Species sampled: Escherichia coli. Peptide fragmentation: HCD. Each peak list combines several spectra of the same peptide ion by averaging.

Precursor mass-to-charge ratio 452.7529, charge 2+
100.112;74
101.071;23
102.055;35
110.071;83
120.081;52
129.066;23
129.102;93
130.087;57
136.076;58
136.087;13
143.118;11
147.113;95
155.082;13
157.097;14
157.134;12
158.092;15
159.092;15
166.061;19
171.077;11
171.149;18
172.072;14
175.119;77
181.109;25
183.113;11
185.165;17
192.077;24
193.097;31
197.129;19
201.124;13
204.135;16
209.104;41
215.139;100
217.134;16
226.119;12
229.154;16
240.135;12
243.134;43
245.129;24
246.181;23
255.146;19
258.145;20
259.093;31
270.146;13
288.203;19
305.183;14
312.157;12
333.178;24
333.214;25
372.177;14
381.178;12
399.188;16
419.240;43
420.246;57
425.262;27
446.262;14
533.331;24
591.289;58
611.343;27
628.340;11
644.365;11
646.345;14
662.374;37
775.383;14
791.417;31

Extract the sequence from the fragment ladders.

The precursor ion at m/z 452.7529 carries charge 2+, so its neutral mass is 903.491 Da.

y series, reading in from the C-terminus, initial value water plus a proton (19.018):
y1 147.113: +128.095 = K
y2 246.181: +99.068 = V
y3 333.214: +87.033 = S
y4 420.246: +87.032 = S
y5 533.331: +113.085 = L/I
y6 662.374: +129.043 = E
y7 791.417: +129.043 = E
From the last y ion to the whole peptide (MH+): 113.08 = L/I

The b ions, taken from the N-terminus, build up from a proton (1.007):
b2 243.134: +242.127 = tentatively E + L/I, or K + N, order unknown
b3 372.177: +129.043 = E

For the matched peptide, LEEISSVK, the calculated mass is 903.491 Da. The steps do not tell L from I, so the letters chosen there are not shown by the ladders.

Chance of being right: 0.99
Peak labels:
ion	m/z
a2+	215.139
y1+	147.113
y1-H2O+	129.102
y4+	420.246
y1-NH3+	130.087
b2+	243.134
y6+	662.374
imm. E	102.055
y7+	791.417
y3+	333.214
y5+	533.331
y2+	246.181
y2-NH3+	229.154
b3+	372.177
y6-H2O+	644.365